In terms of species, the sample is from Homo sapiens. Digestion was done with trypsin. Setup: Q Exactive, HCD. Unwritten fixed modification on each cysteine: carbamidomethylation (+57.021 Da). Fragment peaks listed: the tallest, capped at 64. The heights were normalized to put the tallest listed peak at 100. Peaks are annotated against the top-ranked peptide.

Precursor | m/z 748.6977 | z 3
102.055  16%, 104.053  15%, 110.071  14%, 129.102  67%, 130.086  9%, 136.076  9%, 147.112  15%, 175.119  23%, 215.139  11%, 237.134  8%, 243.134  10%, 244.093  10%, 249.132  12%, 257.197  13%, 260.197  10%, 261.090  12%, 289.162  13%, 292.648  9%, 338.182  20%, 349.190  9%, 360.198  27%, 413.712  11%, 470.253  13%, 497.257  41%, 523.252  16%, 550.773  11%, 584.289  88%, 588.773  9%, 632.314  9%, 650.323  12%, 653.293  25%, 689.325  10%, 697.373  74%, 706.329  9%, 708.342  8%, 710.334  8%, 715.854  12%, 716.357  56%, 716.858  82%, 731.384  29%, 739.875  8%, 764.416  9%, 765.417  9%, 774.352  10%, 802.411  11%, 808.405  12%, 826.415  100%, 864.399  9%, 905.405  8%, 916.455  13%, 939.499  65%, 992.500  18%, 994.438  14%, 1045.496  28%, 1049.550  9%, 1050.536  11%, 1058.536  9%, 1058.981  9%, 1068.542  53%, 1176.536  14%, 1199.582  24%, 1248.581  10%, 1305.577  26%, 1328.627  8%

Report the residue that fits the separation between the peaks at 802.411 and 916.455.
Subtraction gives 114.044, which matches the residue mass of asparagine (N) (114.043).

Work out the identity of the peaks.
175.119 (y1 +R); 289.162 (y2 +N); 360.198 (y3 +A); 497.257 (y4 +H); 249.132 (y4^2); 584.289 (y5 +S); 292.648 (y5^2); 697.373 (y6 +L); 349.190 (y6^2); 826.415 (y7 +Q[Deamidated]); 413.712 (y7^2); 939.499 (y8 +I); 470.253 (y8^2); 1068.542 (y9 +E); 1199.582 (y10 +M); 1328.627 (y11 +E); 864.399 (y15^2); 994.438 (y17^2 +ME); 257.197 (b2 +KK); 129.102 (b2^2); 689.325 (b6); 802.411 (b7 +L); 916.455 (b8 +N); 1045.496 (b9 +E); 523.252 (b9^2); 1176.536 (b10 +M); 588.773 (b10^2); 1305.577 (b11 +E); 653.293 (b11^2); 774.352 (b13^2 +IQ[Deamidated]); 808.405 (y7-H2O); 1050.536 (y9-H2O); 215.139 (internal-EI-CO); 243.134 (internal-EI); 244.093 (internal-NE); 261.090 (internal-ME); 338.182 (internal-LSH); 102.055 (imm(E)); 104.053 (imm(M)); 110.071 (imm(H))

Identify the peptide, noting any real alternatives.
KKMEGDLNEMEIQ[Deamidated]LSHANR, 99%

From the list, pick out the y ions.
y1, y2, y3, y4, y5, y6, y7, y8, y9, y10, y11, y15 and y17.